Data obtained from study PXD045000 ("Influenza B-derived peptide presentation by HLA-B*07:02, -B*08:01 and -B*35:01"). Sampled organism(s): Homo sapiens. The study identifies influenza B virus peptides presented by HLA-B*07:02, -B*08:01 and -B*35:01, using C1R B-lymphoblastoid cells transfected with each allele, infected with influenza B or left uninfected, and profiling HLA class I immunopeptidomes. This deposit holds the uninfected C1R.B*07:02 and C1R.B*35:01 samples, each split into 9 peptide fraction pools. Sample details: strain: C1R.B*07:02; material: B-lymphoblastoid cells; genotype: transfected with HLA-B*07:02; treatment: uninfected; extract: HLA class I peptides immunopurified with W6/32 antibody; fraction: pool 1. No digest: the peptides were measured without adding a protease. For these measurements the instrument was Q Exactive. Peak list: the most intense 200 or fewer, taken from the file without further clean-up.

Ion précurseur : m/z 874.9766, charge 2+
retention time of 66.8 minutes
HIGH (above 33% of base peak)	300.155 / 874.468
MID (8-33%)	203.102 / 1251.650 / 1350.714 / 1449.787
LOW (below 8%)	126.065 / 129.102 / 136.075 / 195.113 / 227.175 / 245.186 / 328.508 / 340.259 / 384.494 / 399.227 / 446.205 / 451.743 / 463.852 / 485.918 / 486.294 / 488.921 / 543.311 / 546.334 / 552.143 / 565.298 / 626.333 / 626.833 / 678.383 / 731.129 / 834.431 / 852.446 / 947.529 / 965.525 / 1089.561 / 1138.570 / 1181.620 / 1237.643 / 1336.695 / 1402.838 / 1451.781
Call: LPPEQLSSLSQAVVPPS, probability 99%
Mods: none
Elemental formula: C78H129N19O26
Calculated monoisotopic mass: 1747.9356 Da
Error: +1.7 ppm
Explained intensity: 61%
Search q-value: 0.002
From protein: Signal transducing adapter molecule 1 (STAM, Q92783)
Species: Homo sapiens
Annotation:
m/z 195.11: int PP
m/z 203.10: y2+
m/z 300.16: y3+
m/z 399.23: y4+
m/z 565.30: b5+
m/z 678.38: b6+
m/z 834.43: b8-H2O+
m/z 852.45: b8+
m/z 947.53: b9-H2O+
m/z 965.53: b9+
m/z 1251.65: b12+
m/z 1350.71: b13+
m/z 1449.79: b14+